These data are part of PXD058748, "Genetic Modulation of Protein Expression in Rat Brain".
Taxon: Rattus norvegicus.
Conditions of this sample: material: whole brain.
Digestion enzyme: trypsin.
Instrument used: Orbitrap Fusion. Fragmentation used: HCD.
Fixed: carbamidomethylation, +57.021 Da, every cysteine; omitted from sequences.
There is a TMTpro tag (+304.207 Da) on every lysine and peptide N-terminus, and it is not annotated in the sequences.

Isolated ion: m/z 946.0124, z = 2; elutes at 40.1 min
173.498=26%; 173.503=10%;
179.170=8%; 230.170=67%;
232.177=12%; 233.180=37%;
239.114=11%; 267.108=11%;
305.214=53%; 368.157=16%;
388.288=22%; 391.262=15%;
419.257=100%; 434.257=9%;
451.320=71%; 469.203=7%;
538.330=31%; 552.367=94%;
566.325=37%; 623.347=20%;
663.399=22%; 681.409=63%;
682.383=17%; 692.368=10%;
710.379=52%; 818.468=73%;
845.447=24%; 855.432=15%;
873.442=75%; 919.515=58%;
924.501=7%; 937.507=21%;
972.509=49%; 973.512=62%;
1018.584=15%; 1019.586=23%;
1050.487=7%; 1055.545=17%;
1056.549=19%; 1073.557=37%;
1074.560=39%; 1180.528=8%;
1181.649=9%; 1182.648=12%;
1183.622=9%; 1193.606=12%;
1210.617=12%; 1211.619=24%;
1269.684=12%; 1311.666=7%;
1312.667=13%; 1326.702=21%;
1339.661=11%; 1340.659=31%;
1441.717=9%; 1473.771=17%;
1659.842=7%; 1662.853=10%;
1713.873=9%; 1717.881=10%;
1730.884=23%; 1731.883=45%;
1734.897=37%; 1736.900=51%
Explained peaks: 451.320 y1+ +K, 552.367 y2+ +T, 681.409 y3+ +E, 818.468 y4+ +H, 919.515 y5+ +T, 1018.584 y6+ +V, 1181.649 y7+ +Y, 419.257 b1+ +N, 566.325 b2+ +F, 623.347 b3+ +G, 710.379 b4+ +S, 873.442 b5+ +Y, 972.509 b6+ +V, 1073.557 b7+ +T, 1210.617 b8+ +H, 1339.661 b9+ +E, 663.399 y3-H2O+, 692.368 b4-H2O+, 855.432 b5-H2O+, 1055.545 b7-H2O+, 391.262 a1+, 538.330 a2+, 682.383 a4+, 845.447 a5+, 1311.666 a9+, 937.507 precursor-NH3++, 239.114 int(TH), 267.108 int(HE), 368.157 int(THE), 469.203 int(THET), 305.214 tag ion, 1056.549 b7-H2O+ isotope, 1074.560 b7+ isotope, 1182.648 y7+ isotope
Proposed peptide: NFGSYVTHETK
Confidence: very high, 99%
Also possible: none
Mods: only the fixed ones
Elemental formula: C73[13C]14H133N17[15N]4O25
Calculated monoisotopic mass: 1890.0133 Da
Stretches of unproven order: none